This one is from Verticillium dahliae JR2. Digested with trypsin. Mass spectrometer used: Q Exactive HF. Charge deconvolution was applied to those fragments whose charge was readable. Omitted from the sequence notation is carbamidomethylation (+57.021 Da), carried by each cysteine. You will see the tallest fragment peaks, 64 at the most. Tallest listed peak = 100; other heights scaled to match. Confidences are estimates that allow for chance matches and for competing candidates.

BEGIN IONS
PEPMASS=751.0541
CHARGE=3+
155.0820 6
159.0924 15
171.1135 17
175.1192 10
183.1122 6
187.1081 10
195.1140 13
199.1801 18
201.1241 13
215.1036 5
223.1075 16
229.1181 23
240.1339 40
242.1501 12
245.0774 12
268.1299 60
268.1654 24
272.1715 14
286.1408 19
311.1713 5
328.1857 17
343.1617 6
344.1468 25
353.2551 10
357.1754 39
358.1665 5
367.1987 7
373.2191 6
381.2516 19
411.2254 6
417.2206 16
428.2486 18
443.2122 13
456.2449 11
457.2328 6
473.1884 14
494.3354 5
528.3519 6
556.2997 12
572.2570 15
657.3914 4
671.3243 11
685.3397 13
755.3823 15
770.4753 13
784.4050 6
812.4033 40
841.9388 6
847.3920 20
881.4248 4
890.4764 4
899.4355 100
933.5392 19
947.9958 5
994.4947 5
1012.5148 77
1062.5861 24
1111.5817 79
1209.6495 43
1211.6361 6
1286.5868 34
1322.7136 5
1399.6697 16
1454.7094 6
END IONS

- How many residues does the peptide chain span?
  It contains 22 residues.

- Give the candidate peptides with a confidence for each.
  AGLDVLDIDEVVLSGGTSHTPR
Match confidence: 99%

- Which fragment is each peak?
  175.1192 = y(1) | 242.1501 = b(3) | 272.1715 = y(2) | 286.1408 = internal-GLD | 328.1857 = internal-LDV | 344.1468 = internal-DID | 357.1754 = b(4) | 373.2191 = y(3) | 428.2486 = a(5) | 443.2122 = internal-DVLD | 456.2449 = b(5) | 473.1884 = internal-DIDE | 556.2997 = y(11)^2+ | 755.3823 = y(7) | 784.4050 = y(15)^2+ | 812.4033 = y(8) | 881.4248 = y(9)-H2O | 899.4355 = y(9) | 947.9958 = y(18)^2+ | 994.4947 = y(10)-H2O | 1012.5148 = y(10) | 1111.5817 = y(11) | 1454.7094 = y(14)

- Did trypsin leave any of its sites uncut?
  The peptide contains none.

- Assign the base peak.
  At m/z 899.4355: y(9), corresponding to the last 9 residues (SGGTSHTPR), charge 1+.

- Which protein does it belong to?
  Ribosome-associated complex subunit SSZ1 (VDGE_00314, A0A444RX74), residues 337 to 358; it is shared, with other genes numbering 1.

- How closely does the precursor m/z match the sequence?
  Error in ppm: -3.9 (calculated m/z 751.0570).